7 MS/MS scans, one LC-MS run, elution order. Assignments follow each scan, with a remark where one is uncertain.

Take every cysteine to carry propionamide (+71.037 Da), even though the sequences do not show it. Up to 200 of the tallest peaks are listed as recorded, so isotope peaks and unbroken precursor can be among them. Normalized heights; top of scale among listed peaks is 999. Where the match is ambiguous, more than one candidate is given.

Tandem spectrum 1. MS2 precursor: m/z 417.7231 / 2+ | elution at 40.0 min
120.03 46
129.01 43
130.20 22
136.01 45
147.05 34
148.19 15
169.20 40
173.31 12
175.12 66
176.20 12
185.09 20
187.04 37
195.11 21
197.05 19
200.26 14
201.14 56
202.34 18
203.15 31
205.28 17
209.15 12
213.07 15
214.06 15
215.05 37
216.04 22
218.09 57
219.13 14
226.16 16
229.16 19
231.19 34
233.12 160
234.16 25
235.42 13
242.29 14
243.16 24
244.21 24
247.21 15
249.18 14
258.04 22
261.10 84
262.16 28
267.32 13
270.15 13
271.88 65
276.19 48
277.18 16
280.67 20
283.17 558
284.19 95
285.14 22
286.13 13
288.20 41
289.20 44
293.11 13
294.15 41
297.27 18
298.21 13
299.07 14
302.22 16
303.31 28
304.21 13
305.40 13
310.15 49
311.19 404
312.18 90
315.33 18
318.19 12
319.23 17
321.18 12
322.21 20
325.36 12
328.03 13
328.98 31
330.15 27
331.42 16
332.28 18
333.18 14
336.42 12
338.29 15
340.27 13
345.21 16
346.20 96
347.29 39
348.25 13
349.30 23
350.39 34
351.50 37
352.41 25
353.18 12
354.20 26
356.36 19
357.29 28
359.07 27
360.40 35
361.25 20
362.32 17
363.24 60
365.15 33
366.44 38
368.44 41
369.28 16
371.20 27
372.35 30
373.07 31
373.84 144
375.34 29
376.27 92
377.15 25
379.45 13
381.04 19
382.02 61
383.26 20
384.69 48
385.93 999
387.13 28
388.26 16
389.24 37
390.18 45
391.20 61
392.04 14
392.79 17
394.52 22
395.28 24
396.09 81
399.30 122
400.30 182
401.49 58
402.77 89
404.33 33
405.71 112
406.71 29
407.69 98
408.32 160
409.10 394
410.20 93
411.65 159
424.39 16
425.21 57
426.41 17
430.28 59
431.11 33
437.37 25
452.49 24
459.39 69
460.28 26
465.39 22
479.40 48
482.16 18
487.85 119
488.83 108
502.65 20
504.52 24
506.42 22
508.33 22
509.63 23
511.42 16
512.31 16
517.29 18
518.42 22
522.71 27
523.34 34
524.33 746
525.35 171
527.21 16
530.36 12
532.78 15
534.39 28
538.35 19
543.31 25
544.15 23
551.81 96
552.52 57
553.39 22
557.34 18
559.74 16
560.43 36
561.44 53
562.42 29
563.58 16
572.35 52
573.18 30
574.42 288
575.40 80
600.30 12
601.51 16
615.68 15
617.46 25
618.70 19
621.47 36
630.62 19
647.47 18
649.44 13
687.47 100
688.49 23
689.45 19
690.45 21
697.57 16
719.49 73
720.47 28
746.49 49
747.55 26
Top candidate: M[+15.9949]LDLGAAK [90%]
Backbone bonds with an ion: 5 of 7
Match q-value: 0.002
Species: Homo sapiens
Ions assigned:
409.10  precursor-H2O^2
574.42  y6
233.12  a2
687.47  y7
346.20  y4
376.27  b3
261.10  b2
575.40  y6 isotope
459.39  y5
289.20  y3
460.28  y5 isotope
377.15  b3 isotope
243.16  b2-H2O

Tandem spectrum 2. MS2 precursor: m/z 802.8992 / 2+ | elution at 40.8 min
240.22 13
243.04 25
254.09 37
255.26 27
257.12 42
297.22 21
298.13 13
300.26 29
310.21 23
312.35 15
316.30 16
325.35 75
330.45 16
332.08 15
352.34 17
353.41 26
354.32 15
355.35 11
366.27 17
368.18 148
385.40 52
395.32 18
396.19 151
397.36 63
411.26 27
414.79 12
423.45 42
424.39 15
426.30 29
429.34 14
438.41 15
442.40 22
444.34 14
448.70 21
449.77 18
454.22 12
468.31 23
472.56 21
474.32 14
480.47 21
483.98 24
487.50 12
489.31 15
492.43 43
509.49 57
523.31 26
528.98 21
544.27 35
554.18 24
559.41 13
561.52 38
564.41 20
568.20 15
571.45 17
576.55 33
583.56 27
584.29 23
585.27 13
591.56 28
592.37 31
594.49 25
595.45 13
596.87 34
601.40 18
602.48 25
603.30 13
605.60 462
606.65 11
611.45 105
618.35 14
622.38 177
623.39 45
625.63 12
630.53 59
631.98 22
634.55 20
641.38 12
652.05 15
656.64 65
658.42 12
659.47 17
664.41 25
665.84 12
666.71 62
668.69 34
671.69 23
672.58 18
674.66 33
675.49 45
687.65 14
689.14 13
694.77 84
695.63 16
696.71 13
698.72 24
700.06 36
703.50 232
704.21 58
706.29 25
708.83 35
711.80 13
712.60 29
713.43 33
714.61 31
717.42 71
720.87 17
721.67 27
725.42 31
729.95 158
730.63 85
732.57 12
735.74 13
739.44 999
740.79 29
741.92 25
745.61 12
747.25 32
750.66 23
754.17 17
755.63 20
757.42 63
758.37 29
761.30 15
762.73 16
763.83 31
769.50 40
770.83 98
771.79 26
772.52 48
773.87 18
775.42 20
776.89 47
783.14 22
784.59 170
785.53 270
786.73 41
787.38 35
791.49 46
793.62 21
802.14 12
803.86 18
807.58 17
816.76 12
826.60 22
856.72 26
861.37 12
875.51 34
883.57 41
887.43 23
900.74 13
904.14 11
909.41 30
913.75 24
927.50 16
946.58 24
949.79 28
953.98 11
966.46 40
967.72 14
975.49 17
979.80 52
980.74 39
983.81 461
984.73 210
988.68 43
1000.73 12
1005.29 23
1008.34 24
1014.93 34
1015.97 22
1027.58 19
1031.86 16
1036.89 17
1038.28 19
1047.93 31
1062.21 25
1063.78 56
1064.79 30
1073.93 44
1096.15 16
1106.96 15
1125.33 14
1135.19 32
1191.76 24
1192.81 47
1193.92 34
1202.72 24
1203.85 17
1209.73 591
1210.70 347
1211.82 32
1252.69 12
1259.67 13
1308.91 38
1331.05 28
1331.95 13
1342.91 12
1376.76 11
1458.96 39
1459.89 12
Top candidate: AGAPVPEPPKEEQQQ [99%]
Backbone bonds with an ion: 5 of 14
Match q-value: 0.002
Species: Homo sapiens
Ions assigned:
1209.73  y10
605.60  y10^2
983.81  y8
1210.70  y10 isotope
703.50  y12^2
984.73  y8 isotope
622.38  b7
729.95  b14^2 or y13-H2O^2
396.19  b5
368.18  a5
694.77  y12-H2O^2
623.39  b7 isotope
1202.72  b12
297.22  b4
1203.85  b12 isotope

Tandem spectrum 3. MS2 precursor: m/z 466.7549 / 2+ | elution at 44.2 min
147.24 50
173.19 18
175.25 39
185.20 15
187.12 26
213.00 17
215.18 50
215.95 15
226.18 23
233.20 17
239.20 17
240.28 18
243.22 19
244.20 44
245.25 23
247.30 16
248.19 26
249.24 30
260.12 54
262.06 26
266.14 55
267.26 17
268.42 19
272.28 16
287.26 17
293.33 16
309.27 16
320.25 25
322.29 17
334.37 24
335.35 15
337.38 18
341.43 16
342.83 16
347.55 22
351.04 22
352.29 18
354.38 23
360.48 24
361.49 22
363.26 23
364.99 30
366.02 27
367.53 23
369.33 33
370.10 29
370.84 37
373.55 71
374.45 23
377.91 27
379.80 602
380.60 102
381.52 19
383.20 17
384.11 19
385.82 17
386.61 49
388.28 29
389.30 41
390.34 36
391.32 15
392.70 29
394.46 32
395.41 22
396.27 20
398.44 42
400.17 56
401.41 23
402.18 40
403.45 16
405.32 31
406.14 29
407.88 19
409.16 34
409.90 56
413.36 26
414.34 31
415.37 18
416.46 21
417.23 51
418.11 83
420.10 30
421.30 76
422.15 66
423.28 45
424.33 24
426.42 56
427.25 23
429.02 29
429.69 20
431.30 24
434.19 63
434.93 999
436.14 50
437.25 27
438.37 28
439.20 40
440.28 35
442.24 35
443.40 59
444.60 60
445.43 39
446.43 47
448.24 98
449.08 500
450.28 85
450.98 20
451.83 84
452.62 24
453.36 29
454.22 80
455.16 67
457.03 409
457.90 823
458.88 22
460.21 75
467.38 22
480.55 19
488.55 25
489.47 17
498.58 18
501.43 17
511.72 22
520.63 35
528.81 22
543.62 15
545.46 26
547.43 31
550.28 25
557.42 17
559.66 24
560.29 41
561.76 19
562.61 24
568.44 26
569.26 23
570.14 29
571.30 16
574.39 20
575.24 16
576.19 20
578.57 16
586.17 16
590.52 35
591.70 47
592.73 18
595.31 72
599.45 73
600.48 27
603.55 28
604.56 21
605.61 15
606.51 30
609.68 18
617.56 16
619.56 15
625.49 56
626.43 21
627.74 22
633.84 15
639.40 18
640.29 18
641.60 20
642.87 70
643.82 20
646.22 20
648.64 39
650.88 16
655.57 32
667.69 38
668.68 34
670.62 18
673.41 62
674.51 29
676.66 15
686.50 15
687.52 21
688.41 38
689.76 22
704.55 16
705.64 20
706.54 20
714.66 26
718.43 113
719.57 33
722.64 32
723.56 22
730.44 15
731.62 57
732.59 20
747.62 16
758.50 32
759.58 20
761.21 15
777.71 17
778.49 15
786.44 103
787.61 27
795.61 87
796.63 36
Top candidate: HQM[+15.9949]FLLK [60%]; none of these [40%]
Ions assigned:
457.90  precursor-H2O^2
786.44  b6
795.61  y6
673.41  b5
147.24  y1
560.29  b4
796.63  y6 isotope
249.24  b2-NH3
674.51  b5 isotope
787.61  b6 isotope
413.36  b3

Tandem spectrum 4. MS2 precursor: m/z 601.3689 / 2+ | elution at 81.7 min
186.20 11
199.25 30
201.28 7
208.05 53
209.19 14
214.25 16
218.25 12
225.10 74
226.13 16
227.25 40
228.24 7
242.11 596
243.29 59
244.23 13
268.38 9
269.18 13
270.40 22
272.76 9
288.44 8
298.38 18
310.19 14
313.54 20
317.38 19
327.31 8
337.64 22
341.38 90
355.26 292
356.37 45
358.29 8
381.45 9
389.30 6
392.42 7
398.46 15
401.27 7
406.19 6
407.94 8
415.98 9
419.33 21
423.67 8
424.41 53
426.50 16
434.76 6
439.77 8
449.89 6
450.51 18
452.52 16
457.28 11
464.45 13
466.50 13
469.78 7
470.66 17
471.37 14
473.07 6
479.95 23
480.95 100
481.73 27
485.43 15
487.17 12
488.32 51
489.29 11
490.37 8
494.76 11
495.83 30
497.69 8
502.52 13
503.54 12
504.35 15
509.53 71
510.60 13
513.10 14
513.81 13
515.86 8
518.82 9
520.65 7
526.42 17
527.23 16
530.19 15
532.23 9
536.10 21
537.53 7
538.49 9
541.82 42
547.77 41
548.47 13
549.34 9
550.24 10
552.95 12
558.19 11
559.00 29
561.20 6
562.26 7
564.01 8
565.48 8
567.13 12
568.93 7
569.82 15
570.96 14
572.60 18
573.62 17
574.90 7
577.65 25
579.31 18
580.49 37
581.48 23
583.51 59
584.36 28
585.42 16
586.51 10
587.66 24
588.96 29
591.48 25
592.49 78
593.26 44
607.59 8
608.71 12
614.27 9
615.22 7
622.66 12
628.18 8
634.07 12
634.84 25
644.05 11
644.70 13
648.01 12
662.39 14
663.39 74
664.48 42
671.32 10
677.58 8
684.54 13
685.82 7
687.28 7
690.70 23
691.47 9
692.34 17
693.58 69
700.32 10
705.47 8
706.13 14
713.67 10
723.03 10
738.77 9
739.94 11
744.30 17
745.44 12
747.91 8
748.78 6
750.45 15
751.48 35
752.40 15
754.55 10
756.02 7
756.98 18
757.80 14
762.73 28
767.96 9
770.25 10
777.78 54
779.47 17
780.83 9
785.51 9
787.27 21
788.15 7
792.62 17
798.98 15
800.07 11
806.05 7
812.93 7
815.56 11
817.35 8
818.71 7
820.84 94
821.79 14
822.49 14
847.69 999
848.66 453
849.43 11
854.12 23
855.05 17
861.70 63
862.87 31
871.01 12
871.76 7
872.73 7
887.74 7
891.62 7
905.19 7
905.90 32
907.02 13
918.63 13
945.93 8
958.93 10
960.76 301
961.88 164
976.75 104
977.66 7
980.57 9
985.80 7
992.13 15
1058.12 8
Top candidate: LQIPQLPAPPK [99%]
Backbone bonds with an ion: 5 of 10
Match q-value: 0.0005
Species: Homo sapiens
Ions assigned:
847.69  y8
242.11  b2
848.66  y8 isotope
960.76  y9
355.26  b3
961.88  y9 isotope
480.95  y9^2
341.38  y3
592.49  precursor-H2O^2
509.53  y5
693.58  b6
861.70  b8
356.37  b3 isotope
227.25  y2-NH3
580.49  b5
862.87  b8 isotope
510.60  y5 isotope

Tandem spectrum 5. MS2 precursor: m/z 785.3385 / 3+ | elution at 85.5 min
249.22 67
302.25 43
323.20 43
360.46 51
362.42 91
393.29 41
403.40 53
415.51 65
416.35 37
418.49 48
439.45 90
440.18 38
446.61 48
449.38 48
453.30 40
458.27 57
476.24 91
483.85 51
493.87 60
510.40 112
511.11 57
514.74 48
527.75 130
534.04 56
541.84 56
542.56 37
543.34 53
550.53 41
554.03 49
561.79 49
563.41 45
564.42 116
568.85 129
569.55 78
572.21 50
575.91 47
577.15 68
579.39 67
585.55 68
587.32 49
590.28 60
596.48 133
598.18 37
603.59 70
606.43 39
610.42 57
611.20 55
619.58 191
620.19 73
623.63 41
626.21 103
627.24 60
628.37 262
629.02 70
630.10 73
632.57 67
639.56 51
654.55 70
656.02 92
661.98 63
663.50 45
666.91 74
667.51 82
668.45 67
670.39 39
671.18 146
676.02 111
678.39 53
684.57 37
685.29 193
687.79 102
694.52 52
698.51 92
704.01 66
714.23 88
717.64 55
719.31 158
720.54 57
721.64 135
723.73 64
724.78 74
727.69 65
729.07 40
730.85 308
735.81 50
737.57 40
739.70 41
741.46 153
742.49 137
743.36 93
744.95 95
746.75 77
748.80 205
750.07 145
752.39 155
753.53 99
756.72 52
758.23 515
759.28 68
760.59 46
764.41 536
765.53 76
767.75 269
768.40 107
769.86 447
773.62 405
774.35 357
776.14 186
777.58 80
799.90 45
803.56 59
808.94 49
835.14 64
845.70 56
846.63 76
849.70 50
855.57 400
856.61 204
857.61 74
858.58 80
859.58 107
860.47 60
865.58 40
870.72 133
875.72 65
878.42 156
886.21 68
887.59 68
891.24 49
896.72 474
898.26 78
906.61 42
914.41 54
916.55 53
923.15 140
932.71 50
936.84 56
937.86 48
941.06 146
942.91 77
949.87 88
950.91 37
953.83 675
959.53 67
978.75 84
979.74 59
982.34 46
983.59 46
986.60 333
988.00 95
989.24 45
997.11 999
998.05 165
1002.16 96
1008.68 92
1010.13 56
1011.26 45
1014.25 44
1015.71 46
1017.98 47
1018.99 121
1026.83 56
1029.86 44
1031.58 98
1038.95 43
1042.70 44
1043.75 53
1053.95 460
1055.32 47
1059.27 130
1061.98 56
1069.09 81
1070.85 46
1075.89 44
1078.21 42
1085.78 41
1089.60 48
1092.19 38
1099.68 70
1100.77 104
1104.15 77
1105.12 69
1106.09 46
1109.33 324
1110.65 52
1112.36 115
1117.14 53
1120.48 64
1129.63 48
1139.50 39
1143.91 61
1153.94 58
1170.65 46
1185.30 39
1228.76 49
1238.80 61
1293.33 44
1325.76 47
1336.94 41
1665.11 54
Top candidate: M[+15.9949]TLSNPSELDELMSEEAYEK and a sodium ion in place of a proton (+21.982 Da), position not fixed by the fragments [90%]
Species: Homo sapiens
Ions assigned:
997.11  y17^2
953.83  y16^2
896.72  y15^2
1053.95  y18^2
855.57  y7
986.60  y8
628.37  b11^2
856.61  y7 isotope
685.29  b12^2
719.31  a7
741.46  b13-H2O^2
923.15  b16^2
510.40  y4
676.02  b12-H2O^2
768.40  y6
988.00  y17-H2O^2
439.45  y3
858.58  b15^2
898.26  b8
249.22  b2

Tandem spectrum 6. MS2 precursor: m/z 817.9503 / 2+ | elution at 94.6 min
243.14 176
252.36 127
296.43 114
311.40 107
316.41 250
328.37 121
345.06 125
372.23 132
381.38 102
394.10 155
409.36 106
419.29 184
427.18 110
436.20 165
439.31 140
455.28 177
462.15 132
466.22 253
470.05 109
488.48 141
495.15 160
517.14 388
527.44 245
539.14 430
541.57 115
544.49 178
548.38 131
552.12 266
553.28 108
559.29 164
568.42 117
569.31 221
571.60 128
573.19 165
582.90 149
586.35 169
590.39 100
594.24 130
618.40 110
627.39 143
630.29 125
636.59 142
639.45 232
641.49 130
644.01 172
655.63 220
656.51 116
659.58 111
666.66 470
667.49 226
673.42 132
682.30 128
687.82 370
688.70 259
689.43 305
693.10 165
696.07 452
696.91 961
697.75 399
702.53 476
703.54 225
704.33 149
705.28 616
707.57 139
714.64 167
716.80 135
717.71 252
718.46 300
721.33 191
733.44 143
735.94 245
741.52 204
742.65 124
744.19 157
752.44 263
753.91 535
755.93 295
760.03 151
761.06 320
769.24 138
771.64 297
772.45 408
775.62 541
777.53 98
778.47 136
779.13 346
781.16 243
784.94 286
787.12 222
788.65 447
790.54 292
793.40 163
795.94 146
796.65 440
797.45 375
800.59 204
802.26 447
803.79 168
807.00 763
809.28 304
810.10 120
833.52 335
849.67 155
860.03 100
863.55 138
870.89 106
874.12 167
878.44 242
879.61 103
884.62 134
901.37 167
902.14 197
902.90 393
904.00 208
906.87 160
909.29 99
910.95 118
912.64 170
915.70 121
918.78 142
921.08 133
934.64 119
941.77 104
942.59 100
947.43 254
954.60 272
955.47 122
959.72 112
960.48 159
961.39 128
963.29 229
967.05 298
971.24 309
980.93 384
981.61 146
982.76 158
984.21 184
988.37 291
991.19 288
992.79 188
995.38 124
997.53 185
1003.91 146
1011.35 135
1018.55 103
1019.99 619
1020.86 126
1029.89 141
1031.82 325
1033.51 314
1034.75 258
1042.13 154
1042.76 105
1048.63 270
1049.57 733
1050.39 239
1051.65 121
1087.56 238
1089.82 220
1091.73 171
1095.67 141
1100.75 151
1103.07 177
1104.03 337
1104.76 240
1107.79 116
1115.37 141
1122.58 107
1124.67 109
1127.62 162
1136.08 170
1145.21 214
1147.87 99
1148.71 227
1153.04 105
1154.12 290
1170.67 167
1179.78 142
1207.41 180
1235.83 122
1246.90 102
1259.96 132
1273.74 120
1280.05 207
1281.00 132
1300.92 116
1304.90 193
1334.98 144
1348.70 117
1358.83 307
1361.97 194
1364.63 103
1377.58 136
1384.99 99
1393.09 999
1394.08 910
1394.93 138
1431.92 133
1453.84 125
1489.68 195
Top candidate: NQPFVFSLGTGQVIK [99%]
Backbone bonds with an ion: 6 of 14
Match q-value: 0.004
Species: Homo sapiens
Ions assigned:
1393.09  y13
696.91  y13^2
1394.08  y13 isotope
1049.57  y10
702.53  y7
902.90  y9
761.06  y14^2
809.28  precursor-H2O^2
1050.39  y10 isotope
1148.71  b11 or y11
703.54  y7 isotope
904.00  y9 isotope
544.49  y5
243.14  b2
1091.73  b10
586.35  b5
733.44  b6
568.42  b5-H2O

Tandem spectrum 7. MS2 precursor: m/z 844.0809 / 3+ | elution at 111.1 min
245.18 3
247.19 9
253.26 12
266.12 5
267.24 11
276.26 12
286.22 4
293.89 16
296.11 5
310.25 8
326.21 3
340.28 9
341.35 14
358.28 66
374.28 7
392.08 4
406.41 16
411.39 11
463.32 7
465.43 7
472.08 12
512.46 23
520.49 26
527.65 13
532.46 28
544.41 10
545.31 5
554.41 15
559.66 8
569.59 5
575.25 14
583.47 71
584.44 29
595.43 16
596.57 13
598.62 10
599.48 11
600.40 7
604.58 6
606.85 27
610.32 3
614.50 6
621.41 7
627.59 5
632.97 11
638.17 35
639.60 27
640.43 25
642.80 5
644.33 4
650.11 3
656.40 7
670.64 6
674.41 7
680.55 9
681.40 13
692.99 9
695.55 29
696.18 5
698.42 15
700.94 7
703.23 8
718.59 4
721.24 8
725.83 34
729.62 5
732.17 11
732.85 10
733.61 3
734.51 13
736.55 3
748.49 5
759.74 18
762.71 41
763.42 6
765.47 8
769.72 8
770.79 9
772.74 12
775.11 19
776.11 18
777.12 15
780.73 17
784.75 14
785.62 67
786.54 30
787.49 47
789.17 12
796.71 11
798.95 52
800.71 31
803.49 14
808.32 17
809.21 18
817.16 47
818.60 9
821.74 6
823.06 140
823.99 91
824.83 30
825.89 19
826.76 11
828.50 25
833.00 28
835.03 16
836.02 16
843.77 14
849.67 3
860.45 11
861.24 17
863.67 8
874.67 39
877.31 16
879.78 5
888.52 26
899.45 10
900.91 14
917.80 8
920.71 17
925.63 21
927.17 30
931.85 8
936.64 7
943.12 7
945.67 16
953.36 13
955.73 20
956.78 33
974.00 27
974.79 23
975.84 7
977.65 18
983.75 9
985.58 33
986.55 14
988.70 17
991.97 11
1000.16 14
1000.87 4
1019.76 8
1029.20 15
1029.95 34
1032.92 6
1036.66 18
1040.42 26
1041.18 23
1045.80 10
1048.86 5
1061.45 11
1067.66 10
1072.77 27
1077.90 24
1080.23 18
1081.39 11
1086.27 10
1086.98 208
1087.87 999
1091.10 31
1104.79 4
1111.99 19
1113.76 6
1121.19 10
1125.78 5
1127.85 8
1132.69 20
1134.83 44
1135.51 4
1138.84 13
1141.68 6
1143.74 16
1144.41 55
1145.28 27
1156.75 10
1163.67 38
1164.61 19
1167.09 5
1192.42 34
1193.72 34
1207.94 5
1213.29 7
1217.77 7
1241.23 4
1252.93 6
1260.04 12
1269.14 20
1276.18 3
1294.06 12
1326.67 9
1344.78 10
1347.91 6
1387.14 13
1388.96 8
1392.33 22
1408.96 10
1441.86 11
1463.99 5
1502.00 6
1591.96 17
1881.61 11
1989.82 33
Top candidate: M[+15.9949]PIPELDLSELEGLGLSDTATYK and a sodium ion in place of a proton (+21.982 Da), position not fixed by the fragments [90%]
Species: Homo sapiens
Ions assigned:
1086.98  y20^2
583.47  y5
785.62  y7
358.28  b3
817.16  b15^2
1134.83  y21-H2O^2
1192.42  y22^2
786.54  y7 isotope
695.55  y13^2
974.00  y18^2
925.63  b8
955.73  y9

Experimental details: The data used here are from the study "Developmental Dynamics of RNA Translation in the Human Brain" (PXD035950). The sample comes from Homo sapiens. Experimental condition: material: neurons. The enzyme used for digestion was trypsin. Instrument and fragmentation method: LTQ Orbitrap Velos, CID. Fragments were measured at unit resolution, so match them within 0.5 m/z.